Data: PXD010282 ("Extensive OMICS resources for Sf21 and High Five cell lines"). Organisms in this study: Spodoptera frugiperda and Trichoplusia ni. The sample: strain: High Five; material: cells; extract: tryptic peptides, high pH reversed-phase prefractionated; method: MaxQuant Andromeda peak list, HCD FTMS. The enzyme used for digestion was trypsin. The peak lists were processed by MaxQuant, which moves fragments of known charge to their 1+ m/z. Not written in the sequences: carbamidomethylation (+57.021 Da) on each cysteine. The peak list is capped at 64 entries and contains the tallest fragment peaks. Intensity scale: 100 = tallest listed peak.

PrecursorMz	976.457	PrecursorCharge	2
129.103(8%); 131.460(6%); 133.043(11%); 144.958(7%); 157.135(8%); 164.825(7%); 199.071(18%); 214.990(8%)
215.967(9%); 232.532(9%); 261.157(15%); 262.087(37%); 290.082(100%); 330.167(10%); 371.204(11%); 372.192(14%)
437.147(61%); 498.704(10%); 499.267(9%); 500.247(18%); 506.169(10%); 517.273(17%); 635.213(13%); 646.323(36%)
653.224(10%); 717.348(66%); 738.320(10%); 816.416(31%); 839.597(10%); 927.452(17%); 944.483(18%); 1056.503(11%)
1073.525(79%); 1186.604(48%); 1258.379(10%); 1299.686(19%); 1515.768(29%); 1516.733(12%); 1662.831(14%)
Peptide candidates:
* CEFSELLEQVAEQQNK: 99%
Mods: only the fixed ones | Intensity explained: 84% | Bond coverage: 11 of 15 | Measured neutral mass: 1950.899 Da
Peak annotations: 129.103 y(1)-H2O; 133.043 a(1); 261.157 y(2); 262.087 a(2); 290.082 b(2); 330.167 internal SEL; 371.204 y(3)-H2O; 372.192 y(3)-NH3; 437.147 b(3); 500.247 y(4)-NH3; 506.169 b(4)-H2O; 517.273 y(4); 635.213 b(5)-H2O; 646.323 y(5); 653.224 b(5); 717.348 y(6); 816.416 y(7); 927.452 y(8)-NH3; 944.483 y(8); 1056.503 y(9)-NH3; 1073.525 y(9); 1186.604 y(10); 1299.686 y(11); 1515.768 y(13); 1662.831 y(14)